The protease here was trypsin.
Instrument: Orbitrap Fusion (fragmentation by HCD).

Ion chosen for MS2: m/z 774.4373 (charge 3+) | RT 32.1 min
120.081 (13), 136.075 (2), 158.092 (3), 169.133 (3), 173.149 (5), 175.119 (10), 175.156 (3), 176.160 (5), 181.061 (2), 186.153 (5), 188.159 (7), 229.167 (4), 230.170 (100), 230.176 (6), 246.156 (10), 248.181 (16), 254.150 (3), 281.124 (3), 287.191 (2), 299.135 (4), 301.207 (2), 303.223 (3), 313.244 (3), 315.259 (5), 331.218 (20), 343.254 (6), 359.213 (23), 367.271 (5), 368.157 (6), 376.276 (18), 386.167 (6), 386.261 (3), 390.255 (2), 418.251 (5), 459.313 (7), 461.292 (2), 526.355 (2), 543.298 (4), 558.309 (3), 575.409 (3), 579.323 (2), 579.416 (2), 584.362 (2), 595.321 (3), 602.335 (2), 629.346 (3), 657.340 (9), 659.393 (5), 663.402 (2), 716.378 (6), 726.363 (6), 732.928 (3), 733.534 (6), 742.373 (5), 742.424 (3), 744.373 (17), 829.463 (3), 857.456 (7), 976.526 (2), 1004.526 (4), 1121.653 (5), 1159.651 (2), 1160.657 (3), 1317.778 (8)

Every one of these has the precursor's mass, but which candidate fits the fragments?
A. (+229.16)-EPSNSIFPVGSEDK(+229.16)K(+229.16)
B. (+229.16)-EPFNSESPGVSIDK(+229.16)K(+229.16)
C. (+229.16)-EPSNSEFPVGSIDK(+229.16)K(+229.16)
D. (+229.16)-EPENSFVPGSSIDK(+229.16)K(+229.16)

A, namely (+229.16)-EPSNSIFPVGSEDK(+229.16)K(+229.16).

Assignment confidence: 0.99
Fragment ions: {"imm(F)": 120.081, "tag ion": 230.170, "internal-PVG": 254.150, "internal-PSN-H2O": 281.124, "internal-PSN": 299.135, "a1": 331.218, "b1": 359.213, "y2^2": 367.271, "y1": 376.276, "internal-PSNS": 386.167, "b3": 543.298, "internal-EDK(+229.16)": 602.335, "a4": 629.346, "b4": 657.340, "y8^2": 659.393, "a5": 716.378, "b5-H2O": 726.363, "y9^2": 732.928, "y2": 733.534, "b5": 744.373, "a6": 829.463, "b6": 857.456, "a7": 976.526, "b7": 1004.526, "y6": 1121.653, "y8": 1317.778}